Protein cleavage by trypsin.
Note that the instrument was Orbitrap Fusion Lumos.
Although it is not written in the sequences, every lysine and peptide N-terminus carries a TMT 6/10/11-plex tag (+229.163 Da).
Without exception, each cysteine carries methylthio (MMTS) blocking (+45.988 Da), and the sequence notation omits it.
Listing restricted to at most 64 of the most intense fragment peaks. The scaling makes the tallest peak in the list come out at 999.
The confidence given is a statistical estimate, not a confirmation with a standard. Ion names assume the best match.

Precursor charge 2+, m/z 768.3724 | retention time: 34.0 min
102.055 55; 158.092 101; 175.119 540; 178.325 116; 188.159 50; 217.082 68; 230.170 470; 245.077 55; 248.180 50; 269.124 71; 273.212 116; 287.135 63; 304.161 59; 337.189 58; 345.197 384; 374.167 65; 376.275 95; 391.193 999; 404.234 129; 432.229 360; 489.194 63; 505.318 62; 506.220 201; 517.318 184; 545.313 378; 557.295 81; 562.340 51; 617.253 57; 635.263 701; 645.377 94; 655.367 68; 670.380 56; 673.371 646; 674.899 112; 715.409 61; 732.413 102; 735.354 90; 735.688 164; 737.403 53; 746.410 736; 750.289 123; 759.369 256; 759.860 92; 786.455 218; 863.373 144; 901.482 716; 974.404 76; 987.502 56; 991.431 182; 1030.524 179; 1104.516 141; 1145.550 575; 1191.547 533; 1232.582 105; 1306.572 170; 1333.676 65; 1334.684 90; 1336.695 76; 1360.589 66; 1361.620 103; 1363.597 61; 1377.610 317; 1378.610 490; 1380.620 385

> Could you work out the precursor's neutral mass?
Result 1534.730 Da; calc: (m/z − 1.00728) × 2.

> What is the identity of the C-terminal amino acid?
Arginine [R].

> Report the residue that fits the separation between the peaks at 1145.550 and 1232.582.
Gap 87.032: serine (S), residue mass 87.032.

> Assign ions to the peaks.
175.119  y1 +R
304.161  y2 +E
391.193  y3 +S
506.220  y4 +D
635.263  y5 +E
750.289  y6 +D
863.373  y7 +L
991.431  y8 +Q
1104.516  y9 +I
1191.547  y10 +S
345.197  b1 +D
432.229  b2 +S
545.313  b3 +I
673.371  b4 +Q
786.455  b5 +L
901.482  b6 +D
1030.524  b7 +E
1145.550  b8 +D
1232.582  b9 +S
1361.620  b10 +E
158.092  y1-17
287.135  y2-17
374.167  y3-17
489.194  y4-17
617.253  y5-18
974.404  y8-17
655.367  b4-18
404.234  a2
517.318  a3
645.377  a4
759.369  p-18^2
759.860  p-17^2
217.082  internal SE
245.077  internal DE
102.055  imm E
230.170  tag ion

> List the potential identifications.
DSIQLDEDSER
P(correct): 99%

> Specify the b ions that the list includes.
b1, b2, b3, b4, b5, b6, b7, b8, b9 and b10.

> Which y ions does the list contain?
y1, y2, y3, y4, y5, y6, y7, y8, y9 and y10.

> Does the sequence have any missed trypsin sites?
Missed sites: 0.

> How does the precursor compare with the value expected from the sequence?
That is an error of -0.7 ppm, since the calculated m/z is 768.3730.